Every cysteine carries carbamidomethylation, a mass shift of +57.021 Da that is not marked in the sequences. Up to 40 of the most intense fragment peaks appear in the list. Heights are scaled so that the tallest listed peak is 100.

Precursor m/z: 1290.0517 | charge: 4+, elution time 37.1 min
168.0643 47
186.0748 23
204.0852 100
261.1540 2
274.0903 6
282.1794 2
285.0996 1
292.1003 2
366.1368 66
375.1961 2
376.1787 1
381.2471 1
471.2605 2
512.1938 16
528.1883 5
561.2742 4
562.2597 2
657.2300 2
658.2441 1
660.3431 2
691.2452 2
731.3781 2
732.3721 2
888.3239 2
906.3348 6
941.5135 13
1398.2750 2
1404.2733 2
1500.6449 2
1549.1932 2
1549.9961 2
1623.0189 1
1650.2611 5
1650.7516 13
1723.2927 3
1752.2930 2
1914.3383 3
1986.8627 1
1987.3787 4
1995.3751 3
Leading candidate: M(ox)HYDQSQPPYYN(HexNAc4Hex5Fuc1NeuAc1)VTAMNVPIAVWNGGK selected as M+1
Assignment confidence: very likely, 90%
Formula: C218H331N41O98S2; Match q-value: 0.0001; Stretches of unproven order: M1-H2, Y3-Q5, S6-Q7, P8-V18, P19-I20, G25-K27
Peak assignments: 204.09 = oxonium HexNAc; 366.14 = oxonium HexHexNAc; 168.06 = oxonium HexNAc-2H2O; 186.07 = oxonium HexNAc-H2O; 512.19 = oxonium HexHexNAcFuc; 1650.75 = Y1(2+)+i; 941.51 = y9; 906.33 = b7; 274.09 = oxonium NeuAc-H2O; 1650.26 = Y1(2+); 528.19 = oxonium Hex2HexNAc; 561.27 = y5; 1723.29 = Y1+Fuc(2+); 261.15 = y3; 731.38 = y7; 471.26 = y9(2+); 657.23 = oxonium HexHexNAcNeuAc; 888.32 = b7-H2O; 375.20 = y4; 292.10 = oxonium NeuAc; 282.18 = int(PIA); 660.34 = y6; 691.25 = b5; 285.10 = b2; 381.25 = int(VPIA)

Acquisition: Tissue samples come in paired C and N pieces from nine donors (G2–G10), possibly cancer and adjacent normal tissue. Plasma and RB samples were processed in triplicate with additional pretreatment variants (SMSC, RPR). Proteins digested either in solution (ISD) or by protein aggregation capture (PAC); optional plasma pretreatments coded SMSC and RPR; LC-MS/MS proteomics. The digesting enzyme was trypsin. Fragment ions were generated by HCD.